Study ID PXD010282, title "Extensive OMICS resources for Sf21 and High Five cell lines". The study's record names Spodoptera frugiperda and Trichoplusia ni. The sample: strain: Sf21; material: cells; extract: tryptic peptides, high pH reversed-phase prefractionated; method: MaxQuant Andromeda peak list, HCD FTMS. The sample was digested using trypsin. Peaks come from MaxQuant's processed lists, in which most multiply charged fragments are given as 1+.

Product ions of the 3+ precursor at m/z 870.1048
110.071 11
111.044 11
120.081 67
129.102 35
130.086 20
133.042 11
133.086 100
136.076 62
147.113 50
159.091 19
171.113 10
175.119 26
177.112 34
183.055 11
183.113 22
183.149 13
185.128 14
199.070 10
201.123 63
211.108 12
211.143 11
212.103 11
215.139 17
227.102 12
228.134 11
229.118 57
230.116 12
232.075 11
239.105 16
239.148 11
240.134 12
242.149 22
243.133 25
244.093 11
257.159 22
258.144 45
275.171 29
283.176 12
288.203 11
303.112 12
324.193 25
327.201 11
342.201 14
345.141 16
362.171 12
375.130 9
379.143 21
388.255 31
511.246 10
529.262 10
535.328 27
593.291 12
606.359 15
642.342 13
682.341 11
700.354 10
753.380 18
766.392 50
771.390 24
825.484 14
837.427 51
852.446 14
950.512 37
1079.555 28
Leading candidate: EVIESAAAVLATENMELAC(+57.02)AFIQK (high, 99%)
Modifications: carbamidomethylation on C19
Calculated mass: 2607.2924 Da
Bonds covered: 13 of 23
Residues the ladder does not order: E1-V2, E4-A7, V9-M15
Annotated peaks: F immonium (120.081) | y1-H2O (129.102) | y1-NH3 (130.086) | C(cam) immonium (133.042) | y1 (147.113) | internal AV (171.113) | internal LA (185.128) | a2 (201.123) | b2-H2O (211.108) | internal IE-CO (215.139) | b2 (229.118) | internal AC(+57.02) (232.075) | internal IQ (242.149) | internal IE (243.133) | internal EN (244.093) | y2-H2O (257.159) | y2-NH3 (258.144) | y2 (275.171) | internal AC(+57.02)A (303.112) | b3-H2O (324.193) | b3 (342.201) | internal TEN (345.141) | internal ENM (375.130) | internal C(+57.02)AF (379.143) | y3 (388.255) | y4 (535.328) | y5 (606.359) | b7-H2O (682.341) | b7 (700.354) | b8-H2O (753.380) | y6 (766.392) | b8 (771.390) | y7 (837.427) | b9-H2O (852.446) | y8 (950.512) | y9 (1079.555)